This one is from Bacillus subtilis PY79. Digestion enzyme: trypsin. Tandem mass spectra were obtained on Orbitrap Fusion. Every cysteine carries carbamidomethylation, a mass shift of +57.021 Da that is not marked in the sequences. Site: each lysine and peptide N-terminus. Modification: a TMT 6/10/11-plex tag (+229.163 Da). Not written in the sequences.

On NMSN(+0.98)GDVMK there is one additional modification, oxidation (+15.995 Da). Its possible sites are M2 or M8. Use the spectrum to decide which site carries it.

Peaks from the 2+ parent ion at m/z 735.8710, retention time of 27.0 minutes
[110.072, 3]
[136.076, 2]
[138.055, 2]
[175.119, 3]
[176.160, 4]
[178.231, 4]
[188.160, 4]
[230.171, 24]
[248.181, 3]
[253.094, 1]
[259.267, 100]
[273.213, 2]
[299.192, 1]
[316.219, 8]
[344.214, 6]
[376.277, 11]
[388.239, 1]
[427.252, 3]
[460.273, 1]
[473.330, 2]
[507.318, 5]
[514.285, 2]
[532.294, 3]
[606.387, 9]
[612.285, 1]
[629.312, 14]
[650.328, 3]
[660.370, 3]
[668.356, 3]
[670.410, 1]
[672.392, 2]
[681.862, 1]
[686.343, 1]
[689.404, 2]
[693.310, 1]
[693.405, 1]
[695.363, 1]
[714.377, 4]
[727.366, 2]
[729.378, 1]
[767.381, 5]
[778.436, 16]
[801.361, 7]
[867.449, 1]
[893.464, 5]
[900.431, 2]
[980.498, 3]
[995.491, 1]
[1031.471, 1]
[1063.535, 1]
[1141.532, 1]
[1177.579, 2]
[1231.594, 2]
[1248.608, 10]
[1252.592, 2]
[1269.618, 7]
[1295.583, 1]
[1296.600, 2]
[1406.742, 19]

Ion evidence (y3+ at 606.387, y5+ at 778.436 and y6+ at 893.464) fits M2, not M8. Modified at M2: NM(+15.99)SN(+0.98)GDVMK.

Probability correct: 99%
Peak labels: {"y1+": 376.28, "y2+": 507.32, "y3+": 606.39, "y5+": 778.44, "y6+": 893.46, "y7+": 980.50, "b1+": 344.21, "b4+": 693.31, "y8-CH4SO+": 1063.54, "b2-CH4SO+": 427.25, "b3-CH4SO+": 514.29, "b4-CH4SO+": 629.31, "b6-CH4SO+": 801.36, "b7-CH4SO+": 900.43, "b8-CH4SO+": 1031.47, "a1+": 316.22, "prec-NH3++": 727.37, "whole tag": 230.17}